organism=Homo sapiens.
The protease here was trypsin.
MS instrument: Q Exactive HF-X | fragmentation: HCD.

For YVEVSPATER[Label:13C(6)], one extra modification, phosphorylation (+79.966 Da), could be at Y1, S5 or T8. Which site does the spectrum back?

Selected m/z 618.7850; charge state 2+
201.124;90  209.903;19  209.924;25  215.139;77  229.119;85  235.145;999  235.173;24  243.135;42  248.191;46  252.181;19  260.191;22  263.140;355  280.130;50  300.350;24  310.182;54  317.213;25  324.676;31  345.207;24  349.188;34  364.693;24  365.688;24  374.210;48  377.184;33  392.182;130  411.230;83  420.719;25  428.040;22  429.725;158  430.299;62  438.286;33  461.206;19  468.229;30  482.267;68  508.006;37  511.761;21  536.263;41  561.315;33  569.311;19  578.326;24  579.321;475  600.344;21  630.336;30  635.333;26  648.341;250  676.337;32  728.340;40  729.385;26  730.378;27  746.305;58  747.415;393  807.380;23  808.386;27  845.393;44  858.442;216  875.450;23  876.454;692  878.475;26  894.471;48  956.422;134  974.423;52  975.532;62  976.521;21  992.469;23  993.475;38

Localization to S5 is in line with y3+ at 411.230, y4+ at 482.267 and y5+ at 579.321; localization to T8 is not. A modification at S5 accounts for b2+ at 263.140, b3+ at 392.182 and y8+ at 974.423, whereas one at Y1 does not. So it is S5: YVEVS[Phospho]PATER[Label:13C(6)].

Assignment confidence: 99%
Peaks accounted for:
310.182  y2+
411.230  y3+
482.267  y4+
579.321  y5+
845.393  y7+
974.423  y8+
263.140  b2+
392.182  b3+
561.315  y5-H2O+
648.341  y6-H3PO4+
324.676  y6-H3PO4++
747.415  y7-H3PO4+
374.210  y7-H3PO4++
876.454  y8-H3PO4+
956.422  y8-H2O+
975.532  y9-H3PO4+
235.145  a2+
201.124  internal-VE-CO
229.119  internal-VE